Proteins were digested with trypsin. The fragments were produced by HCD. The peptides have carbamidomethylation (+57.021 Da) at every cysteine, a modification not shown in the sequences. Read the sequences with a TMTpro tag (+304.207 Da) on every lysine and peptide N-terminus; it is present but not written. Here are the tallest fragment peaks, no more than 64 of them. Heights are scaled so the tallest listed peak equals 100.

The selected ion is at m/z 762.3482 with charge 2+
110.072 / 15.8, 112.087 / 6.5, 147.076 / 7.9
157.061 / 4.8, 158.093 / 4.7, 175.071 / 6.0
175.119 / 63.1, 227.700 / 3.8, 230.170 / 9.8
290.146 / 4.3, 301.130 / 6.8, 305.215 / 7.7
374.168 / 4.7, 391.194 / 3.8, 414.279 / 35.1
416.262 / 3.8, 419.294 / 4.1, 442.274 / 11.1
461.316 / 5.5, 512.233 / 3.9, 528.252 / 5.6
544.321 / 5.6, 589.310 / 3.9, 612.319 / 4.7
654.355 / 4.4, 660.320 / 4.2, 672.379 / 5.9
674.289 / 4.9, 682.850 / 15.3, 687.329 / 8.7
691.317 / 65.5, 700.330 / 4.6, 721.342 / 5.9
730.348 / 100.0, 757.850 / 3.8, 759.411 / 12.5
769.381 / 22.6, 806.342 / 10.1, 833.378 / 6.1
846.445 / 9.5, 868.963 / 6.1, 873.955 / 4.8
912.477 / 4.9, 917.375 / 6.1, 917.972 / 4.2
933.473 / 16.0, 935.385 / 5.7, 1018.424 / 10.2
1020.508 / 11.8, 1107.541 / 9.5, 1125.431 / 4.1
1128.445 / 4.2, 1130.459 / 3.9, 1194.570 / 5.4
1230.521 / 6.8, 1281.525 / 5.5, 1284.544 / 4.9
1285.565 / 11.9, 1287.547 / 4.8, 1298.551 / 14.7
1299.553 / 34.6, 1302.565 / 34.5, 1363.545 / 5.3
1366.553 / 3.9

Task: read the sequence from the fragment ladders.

Taking the precursor at m/z 762.3482 with its charge of 2+, we get a neutral mass of 1522.682 Da.

y ladder, read from the C-terminal end, beginning with water plus a proton (19.018):
y1 175.119: +156.101 = R
y2 290.146: +115.027 = D
y3 391.194: +101.048 = T
y4 528.252: +137.058 = H
y5 691.317: +163.065 = Y
y6 806.342: +115.025 = D
y7 935.385: +129.043 = E
End of the y ladder to MH+: 588.30 = a mass that would fit H + M(+15.99), after taking off the terminal +304.21

b ladder, starting at 1.007 for a proton, read from the N-terminus:
b1 442.274: +441.267 = H with the terminal +304.21
b2 589.310: +147.036 = M(+15.99)
b4 833.378: +244.068 = a mass that would fit D + E

We match the spectrum to HM(ox)EDYHTDR, calculated mass 1522.680 Da.

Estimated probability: 0.99
Fragment ions: imm(H) (110.072), imm(R-NH3) (112.087), y1-NH3 (158.093), y1 (175.119), y2 (290.146), whole tag (305.215), y3-NH3 (374.168), y3 (391.194), a1 (414.279), b1 (442.274), y4 (528.252), b2 (589.310), b3-CH4SO (654.355), y5-NH3 (674.289), y5 (691.317), precursor-CH4SO 2+ (730.348), b4-CH4SO (769.381), y6 (806.342), b4 (833.378), y7-H2O (917.375), y7 (935.385), y8-CH4SO (1018.424)